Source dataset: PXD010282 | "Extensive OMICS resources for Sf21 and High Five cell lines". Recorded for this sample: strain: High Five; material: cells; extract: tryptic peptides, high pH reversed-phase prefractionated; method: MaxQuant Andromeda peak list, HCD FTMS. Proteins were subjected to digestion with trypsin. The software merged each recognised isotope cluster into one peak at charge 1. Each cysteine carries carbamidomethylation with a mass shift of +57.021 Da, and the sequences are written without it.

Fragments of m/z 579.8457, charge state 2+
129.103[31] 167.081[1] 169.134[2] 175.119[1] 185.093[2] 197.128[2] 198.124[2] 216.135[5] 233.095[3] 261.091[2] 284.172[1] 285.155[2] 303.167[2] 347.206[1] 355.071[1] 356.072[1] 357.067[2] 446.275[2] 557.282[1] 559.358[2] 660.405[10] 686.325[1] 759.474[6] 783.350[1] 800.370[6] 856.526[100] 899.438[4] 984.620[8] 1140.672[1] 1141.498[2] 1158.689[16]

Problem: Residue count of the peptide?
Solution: It has 11 residues.

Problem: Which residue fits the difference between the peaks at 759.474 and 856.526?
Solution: The residue mass of proline (P) is 97.053, which matches the gap of 97.052.

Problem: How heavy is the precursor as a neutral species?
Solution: 1157.677 Da, from (m/z − 1.00728) × 2.

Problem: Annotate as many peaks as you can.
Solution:
| m/z | ion |
|---|---|
| 175.119 | y1 +R |
| 347.206 | y3 +TA |
| 446.275 | y4 +V |
| 559.358 | y5 +L |
| 660.405 | y6 +T |
| 759.474 | y7 +V |
| 856.526 | y8 +P |
| 984.620 | y9 +K |
| 303.167 | b3 +SSK |
| 285.155 | b3-H2O |
| 1158.689 | p |
| 169.134 | internal PV-CO |
| 197.128 | internal PV |
| 198.124 | internal SK-H2O |
| 216.135 | internal SK |

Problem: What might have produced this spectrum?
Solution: SSKPVTLVTAR
Confidence: 99%
Runners-up: -

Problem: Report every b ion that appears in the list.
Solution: b3.

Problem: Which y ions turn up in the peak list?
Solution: y1, y3, y4, y5, y6, y7, y8 and y9.

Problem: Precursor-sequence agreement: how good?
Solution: Against the calculated m/z of 579.8457, the error is 0.0 ppm.

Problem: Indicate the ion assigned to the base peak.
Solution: The m/z 856.526 peak is y8, meaning the last 8 residues (PVTLVTAR), charge 1+.